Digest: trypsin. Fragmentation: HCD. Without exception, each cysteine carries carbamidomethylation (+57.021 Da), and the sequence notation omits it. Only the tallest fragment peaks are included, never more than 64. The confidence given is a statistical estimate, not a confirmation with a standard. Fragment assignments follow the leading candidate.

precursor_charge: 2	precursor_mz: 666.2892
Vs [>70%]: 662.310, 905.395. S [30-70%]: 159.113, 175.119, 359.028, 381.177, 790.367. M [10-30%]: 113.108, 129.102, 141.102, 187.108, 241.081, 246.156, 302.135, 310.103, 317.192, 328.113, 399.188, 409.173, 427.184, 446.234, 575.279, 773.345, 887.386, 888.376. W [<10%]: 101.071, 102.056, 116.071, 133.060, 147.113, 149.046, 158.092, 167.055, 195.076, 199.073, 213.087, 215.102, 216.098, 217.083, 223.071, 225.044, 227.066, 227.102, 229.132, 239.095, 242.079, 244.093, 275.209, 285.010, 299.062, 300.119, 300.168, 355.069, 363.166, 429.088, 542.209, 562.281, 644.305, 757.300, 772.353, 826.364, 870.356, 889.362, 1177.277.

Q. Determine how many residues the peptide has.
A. 12 residues.

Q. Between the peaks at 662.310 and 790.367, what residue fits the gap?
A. Gap: 128.057 | Match: glutamine (Q) | Residue mass: 128.059

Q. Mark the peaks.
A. y1 = 175.12; y2 = 246.16; y3 = 317.19; y4 = 446.23; y5 = 575.28; y6 = 662.31; y7 = 790.37; y8 = 905.40; b2 = 241.08; b3 = 328.11; b4 = 427.18; b5 = 542.21; b7 = 757.30; y1-NH3 = 158.09; y2-NH3 = 229.13; y3-NH3 = 300.17; y6-H2O = 644.31; y7-H2O = 772.35; y7-NH3 = 773.35; y8-H2O = 887.39; y8-NH3 = 888.38; b2-H2O = 223.07; b3-H2O = 310.10; b4-H2O = 409.17; a2 = 213.09; a3 = 300.12; a4 = 399.19; int(SV-CO) = 159.11; int(SV) = 187.11; int(ES-H2O) = 199.07; int(VD) = 215.10; int(QS) = 216.10; int(ES) = 217.08; int(DQ) = 244.09; int(SVD) = 302.14; imm. Q = 101.07; imm. E = 102.06

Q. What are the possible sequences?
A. [Gln->pyro-Glu]-QESVDQSEEAAR
ID confidence: confident
Close rivals: none

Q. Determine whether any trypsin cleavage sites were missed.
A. None were missed.

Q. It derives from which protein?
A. Spectrin beta chain, non-erythrocytic 4 (SPTBN4, Q9H254), residues 2252 to 2263.

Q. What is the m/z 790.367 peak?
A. The peak at m/z 790.367 is y7: the last 7 residues (QSEEAAR), charge 1+.

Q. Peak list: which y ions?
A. y1, y2, y3, y4, y5, y6, y7 and y8.